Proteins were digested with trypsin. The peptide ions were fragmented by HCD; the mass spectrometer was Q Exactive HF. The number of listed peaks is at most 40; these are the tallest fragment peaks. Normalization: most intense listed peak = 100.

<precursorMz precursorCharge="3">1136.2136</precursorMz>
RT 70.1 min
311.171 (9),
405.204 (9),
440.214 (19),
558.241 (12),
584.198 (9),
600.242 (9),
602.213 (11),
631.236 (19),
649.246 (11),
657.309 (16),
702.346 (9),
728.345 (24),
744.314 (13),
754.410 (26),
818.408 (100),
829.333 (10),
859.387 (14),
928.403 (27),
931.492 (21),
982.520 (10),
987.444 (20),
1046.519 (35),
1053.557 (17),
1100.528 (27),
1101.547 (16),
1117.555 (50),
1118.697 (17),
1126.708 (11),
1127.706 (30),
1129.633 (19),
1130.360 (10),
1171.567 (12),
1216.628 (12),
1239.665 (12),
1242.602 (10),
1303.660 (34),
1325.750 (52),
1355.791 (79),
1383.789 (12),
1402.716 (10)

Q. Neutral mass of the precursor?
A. Neutral mass = 3 × (m/z − 1.00728) = 3405.619 Da.

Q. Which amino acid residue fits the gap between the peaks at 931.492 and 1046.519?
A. gap=115.027; residue=aspartate (D); residue mass=115.027

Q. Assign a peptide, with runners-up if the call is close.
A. DLVN(+0.98)DVAMQIAAC(+57.02)PNVEYVSVADIPQEM(+15.99)VAK
Estimated probability: 90%

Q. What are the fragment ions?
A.
mz,ion
311.171,internal PNV
440.214,internal PNVE
558.241,b5
657.309,b6
702.346,internal PNVEYV
728.345,b7
754.410,y7-64
818.408,y7
859.387,b8
931.492,y8
982.520,y9-64
987.444,b9
1046.519,y9
1053.557,y10-64
1100.528,b10
1117.555,y10
1171.567,b11
1216.628,y11
1239.665,y12-64
1242.602,b12
1303.660,y12
1402.716,y13